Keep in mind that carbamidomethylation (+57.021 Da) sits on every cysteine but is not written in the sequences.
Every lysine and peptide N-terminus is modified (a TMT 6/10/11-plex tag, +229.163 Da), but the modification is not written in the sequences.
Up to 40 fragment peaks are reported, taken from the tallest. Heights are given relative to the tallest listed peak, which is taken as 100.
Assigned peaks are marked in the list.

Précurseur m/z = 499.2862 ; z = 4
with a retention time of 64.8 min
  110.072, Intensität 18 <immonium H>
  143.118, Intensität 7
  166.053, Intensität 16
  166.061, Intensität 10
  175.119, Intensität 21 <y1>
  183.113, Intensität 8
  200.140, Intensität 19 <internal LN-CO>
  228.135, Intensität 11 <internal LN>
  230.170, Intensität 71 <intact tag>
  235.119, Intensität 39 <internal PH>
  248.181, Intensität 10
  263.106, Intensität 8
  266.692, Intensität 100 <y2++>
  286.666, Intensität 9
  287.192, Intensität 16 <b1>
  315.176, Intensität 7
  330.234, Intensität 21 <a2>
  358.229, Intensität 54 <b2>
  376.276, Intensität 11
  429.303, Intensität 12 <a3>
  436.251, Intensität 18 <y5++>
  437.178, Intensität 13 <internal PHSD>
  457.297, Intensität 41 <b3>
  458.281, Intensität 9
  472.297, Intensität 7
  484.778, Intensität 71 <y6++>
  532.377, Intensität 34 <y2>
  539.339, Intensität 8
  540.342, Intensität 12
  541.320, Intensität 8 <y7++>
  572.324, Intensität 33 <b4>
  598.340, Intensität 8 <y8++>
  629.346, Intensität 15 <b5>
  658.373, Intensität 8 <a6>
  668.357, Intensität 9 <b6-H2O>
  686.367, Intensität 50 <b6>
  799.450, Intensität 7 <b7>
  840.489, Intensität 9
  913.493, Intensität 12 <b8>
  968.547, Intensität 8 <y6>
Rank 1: GAVDGGLNIPHSDKR
Reliability: 99%
Not ruled out: -
Modified residues: only the fixed ones | Molecular formula: C80[13C]8H146N24[15N]2O26 | Theoretical neutral mass: 1993.1111 Da | Error: +2.3 ppm | Share of listed intensity explained: 85% | Backbone bonds with an ion: 12 of 14 | From protein: Large ribosomal subunit protein uL18 C-terminal eukaryotes domain-containing protein (EMIHUDRAFT_434648, R1D1T8) | Species: Emiliania huxleyi | Observed mass: 1993.116 Da

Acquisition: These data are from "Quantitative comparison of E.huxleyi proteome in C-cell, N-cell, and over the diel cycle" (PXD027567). Biological source: Emiliania huxleyi. Digestion was done with trypsin. The fragmentation method was HCD, and the measurements were made on Q Exactive HF.